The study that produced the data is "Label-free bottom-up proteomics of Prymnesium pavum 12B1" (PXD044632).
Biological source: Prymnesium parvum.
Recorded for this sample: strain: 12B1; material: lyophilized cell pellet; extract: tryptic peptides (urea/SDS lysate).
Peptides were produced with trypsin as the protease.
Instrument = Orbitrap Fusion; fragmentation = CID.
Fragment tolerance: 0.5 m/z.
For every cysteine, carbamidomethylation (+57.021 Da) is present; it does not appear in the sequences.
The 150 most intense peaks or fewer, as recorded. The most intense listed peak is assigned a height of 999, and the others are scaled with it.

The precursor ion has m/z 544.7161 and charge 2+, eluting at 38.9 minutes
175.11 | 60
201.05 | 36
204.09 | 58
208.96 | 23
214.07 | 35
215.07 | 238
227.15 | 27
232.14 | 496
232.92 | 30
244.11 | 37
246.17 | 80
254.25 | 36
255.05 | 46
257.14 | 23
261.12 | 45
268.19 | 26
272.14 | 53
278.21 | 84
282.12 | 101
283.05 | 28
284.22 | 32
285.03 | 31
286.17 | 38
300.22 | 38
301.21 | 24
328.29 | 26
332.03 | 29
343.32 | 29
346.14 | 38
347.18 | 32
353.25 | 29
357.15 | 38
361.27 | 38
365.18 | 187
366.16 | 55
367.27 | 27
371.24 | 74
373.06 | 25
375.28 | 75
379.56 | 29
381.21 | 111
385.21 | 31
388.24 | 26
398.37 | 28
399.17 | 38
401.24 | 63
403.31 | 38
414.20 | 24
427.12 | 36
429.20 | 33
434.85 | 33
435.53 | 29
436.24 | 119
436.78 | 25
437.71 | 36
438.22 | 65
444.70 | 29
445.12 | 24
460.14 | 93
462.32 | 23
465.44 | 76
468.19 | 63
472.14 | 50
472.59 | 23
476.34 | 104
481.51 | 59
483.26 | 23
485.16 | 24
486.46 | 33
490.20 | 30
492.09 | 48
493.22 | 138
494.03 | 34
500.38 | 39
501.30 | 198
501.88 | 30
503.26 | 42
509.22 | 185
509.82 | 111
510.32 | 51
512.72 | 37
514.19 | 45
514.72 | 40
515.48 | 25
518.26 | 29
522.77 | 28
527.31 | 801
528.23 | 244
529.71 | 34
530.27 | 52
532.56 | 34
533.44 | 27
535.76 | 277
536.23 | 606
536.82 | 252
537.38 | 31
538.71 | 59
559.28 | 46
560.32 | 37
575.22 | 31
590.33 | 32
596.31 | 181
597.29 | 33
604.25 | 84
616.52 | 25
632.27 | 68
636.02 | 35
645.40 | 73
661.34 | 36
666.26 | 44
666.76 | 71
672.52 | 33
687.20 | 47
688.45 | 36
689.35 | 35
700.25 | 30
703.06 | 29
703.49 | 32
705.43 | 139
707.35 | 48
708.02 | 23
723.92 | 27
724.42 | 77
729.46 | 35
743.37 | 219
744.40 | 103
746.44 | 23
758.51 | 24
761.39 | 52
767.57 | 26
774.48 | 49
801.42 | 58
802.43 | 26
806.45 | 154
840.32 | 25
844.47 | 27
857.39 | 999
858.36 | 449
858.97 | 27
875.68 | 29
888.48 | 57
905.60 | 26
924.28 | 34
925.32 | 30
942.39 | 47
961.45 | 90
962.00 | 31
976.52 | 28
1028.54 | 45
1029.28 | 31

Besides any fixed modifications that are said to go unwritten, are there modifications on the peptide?
Negative.

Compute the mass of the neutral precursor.
A neutral mass of 1087.418 Da follows from (m/z − 1.00728) × 2.

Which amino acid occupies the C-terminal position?
The residue is lysine (K).

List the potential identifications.
ACNFCASMK
Probability: 0.99

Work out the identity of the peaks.
y7 at 857.39; b2 at 232.14; y7+i at 858.36; precursor-H2O²⁺ at 535.76; b2-NH3 at 215.07; y6 at 743.37; y3 at 365.18; y8²⁺ at 509.22; y5 at 596.31; b4 at 493.22; y4 at 436.24; y6+i at 744.40; y2 at 278.21; a2 at 204.09; y3+i at 366.16; b8 at 942.39; b3 at 346.14; b2-H2O at 214.07; b4+i at 494.03; y5+i at 597.29

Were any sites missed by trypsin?
There are none.

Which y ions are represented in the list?
y2, y3, y4, y5, y6, y7 and y8.